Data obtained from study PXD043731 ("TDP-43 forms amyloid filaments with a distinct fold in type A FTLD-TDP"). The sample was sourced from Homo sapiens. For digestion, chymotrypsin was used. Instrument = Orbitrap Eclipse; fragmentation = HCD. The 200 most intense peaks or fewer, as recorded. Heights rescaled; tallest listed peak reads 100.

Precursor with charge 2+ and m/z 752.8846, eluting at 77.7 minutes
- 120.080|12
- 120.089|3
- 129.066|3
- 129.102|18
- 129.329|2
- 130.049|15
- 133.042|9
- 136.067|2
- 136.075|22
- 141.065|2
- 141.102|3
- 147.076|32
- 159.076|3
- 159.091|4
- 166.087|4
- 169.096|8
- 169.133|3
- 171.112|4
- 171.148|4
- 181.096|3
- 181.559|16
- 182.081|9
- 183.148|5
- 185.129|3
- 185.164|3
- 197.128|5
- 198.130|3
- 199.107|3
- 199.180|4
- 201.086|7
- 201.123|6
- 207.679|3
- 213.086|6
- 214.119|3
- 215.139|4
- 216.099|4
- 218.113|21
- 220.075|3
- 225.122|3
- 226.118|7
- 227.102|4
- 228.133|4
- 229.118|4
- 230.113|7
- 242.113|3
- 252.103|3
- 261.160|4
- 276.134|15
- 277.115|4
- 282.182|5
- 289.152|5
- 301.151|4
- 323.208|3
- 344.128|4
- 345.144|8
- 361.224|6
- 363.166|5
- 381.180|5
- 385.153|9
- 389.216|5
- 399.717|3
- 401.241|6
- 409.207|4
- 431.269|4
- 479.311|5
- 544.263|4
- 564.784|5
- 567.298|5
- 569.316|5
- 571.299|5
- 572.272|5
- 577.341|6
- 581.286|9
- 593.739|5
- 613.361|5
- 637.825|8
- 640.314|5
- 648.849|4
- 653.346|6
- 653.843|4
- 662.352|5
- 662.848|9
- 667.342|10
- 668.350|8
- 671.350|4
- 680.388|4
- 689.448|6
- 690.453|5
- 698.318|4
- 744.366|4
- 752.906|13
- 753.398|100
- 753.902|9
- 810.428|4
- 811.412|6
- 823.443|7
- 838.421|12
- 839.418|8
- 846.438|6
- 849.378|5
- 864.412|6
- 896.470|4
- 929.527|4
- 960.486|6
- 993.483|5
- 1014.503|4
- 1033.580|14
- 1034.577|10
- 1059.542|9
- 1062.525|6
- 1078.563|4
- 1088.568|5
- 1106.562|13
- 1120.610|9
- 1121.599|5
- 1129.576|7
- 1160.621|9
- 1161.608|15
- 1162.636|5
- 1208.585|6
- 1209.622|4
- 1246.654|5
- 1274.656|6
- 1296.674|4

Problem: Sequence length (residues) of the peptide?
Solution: Residue count: 12.

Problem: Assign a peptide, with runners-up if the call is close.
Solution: [Gln->pyro-Glu]-QLC[Carbamidomethyl]SPIRPPKYY [0.99]

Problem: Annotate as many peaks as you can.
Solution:
182.081,y1
345.144,y2
667.342,y5
823.443,y6
1033.580,y8
1120.610,y9
225.122,b2
385.153,b3
838.421,b7
1160.621,b10
662.352,b11++
653.346,b11-H2O++
197.128,a2
810.428,a7
744.366,parent-NH3++
133.042,C(cam) immonium
136.075,Y immonium
653.843,b11-H2O++ 13C
668.350,y5 13C
839.418,b7 13C
1034.577,y8 13C

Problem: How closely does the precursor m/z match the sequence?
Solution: With a calculated m/z of 752.8845, the error comes to +0.2 ppm.

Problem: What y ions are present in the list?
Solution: y1, y2, y5, y6, y8 and y9.

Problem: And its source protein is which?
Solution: Prolyl endopeptidase-like (PREPL, Q4J6C6), residues 407 to 418.